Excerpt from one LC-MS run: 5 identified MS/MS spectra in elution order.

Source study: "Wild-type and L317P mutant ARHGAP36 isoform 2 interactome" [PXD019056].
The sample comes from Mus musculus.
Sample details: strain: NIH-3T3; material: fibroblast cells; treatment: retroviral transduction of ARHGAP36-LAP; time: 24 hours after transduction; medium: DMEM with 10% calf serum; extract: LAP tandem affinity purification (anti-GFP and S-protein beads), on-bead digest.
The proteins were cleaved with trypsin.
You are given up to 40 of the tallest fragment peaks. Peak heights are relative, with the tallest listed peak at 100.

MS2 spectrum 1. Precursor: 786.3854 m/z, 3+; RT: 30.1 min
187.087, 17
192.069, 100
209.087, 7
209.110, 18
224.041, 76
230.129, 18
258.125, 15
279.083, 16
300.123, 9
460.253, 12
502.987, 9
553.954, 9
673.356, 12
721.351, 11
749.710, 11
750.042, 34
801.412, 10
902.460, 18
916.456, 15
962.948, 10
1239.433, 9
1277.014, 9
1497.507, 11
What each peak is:
  460.25 y4
  673.36 y6 +NV
  801.41 y7 +Q
  902.46 y8 +T
  721.35 y14^2
  258.13 b2 +AW
  916.46 b8
  230.13 a2
Match: AWNDTTKVPGADAQTQNVNQAK
Reliability: 0.90
Modifications: none
Explained intensity: 24%
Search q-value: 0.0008
Precursor neutral mass: 2356.134 Da

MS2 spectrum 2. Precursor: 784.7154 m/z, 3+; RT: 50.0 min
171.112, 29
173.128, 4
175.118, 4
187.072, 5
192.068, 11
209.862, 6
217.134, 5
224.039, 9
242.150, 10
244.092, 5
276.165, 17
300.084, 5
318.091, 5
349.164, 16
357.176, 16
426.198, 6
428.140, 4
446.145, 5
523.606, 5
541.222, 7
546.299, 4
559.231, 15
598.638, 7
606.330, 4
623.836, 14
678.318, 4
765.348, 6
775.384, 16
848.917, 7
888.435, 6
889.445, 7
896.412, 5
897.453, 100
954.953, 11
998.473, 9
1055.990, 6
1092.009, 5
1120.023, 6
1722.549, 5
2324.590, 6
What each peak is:
  175.12 y1 +R
  276.17 y2 +T
  623.84 y11^2
  775.38 y14^2 +STD
  848.92 y15^2 +F
  897.45 y16^2 +P
  954.95 y17^2 +D
  998.47 y18^2 +S
  1055.99 y19^2 +D
  1120.02 y21^2 +GA
  171.11 b2 +LG
  242.15 b3 +A
  357.18 b4 +D
  559.23 b6 +SD
  888.44 y16-H2O^2
  426.20 b5-H2O
  541.22 b6-H2O
  187.07 AD internal
  244.09 GAD internal
  318.09 DSD internal
Match: LGADSDPFSTDTLSSRPLSETR
Reliability: 0.99
Modifications: none
Explained intensity: 71%
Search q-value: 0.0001
Precursor neutral mass: 2351.124 Da

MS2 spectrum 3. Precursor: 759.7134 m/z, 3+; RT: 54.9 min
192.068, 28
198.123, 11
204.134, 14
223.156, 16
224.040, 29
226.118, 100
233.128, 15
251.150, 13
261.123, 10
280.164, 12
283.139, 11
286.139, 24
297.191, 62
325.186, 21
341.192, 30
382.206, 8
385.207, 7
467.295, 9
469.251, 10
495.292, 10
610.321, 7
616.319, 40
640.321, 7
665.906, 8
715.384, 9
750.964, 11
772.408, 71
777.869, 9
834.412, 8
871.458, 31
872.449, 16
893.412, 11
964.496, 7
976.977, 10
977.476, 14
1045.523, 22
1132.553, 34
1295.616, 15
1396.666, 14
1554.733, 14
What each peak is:
  204.13 y2 +GK
  341.19 y3 +H
  469.25 y4 +Q
  616.32 y5 +F
  715.38 y6 +V
  772.41 y7 +G
  1045.52 y9 +C(+71.04)V
  1132.55 y10 +S
  1295.62 y11 +Y
  1396.67 y12 +T
  1554.73 y14 +GT
  777.87 y14^2
  834.41 y15^2 +L
  976.98 y18^2 +GID
  226.12 b3 +GPA
  325.19 b4 +V
  382.21 b5 +G
  495.29 b6 +I
  610.32 b7 +D
  198.12 a3
  297.19 a4
  467.30 a6
  286.14 GID internal
  385.21 VGID internal
  977.48 y18^2 isotope
Match: GPAVGIDLGTTYSC(+71.04)VGVFQHGK
Reliability: 0.99
Modifications: propionamide on C14
Explained intensity: 72%
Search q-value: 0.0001
Precursor neutral mass: 2276.118 Da

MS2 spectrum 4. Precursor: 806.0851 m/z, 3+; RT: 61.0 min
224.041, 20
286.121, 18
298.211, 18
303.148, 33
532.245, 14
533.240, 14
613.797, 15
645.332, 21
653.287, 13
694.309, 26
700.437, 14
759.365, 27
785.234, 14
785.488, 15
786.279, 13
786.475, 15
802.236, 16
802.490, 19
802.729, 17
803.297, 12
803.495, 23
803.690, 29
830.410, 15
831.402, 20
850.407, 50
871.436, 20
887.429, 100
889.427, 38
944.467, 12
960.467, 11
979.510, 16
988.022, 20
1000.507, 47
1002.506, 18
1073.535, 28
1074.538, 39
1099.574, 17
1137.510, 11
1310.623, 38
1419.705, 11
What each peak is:
  532.25 y5
  645.33 y6 +L
  759.37 y7 +N
  830.41 y8 +A
  887.43 y9 +G
  1000.51 y10 +L
  1099.57 y11 +V
  298.21 b3 +AII
  831.40 b7
  1073.54 b9 +KN
Match: AIISWMEKNPFVLGANLNGGER
Reliability: 0.90
Modifications: none
Explained intensity: 33%
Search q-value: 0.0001
Precursor neutral mass: 2415.233 Da

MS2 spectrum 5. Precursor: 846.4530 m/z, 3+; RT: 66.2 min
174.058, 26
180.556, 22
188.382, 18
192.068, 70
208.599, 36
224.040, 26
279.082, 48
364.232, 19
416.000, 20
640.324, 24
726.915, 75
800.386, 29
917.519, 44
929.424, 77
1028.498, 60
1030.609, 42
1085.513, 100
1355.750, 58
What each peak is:
  917.52 y8
  1030.61 y9 +L
  1355.75 y12 +PEV
  726.92 y13^2 +P
  800.39 b8
  929.42 b9 +E
  1028.50 b10 +V
  1085.51 b11 +G
  640.32 b13^2 +PP
Match: ATGRDEGLEVGPPEVLDTLSQLLK
Reliability: 0.90
Modifications: none
Explained intensity: 64%
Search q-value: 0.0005
Precursor neutral mass: 2536.337 Da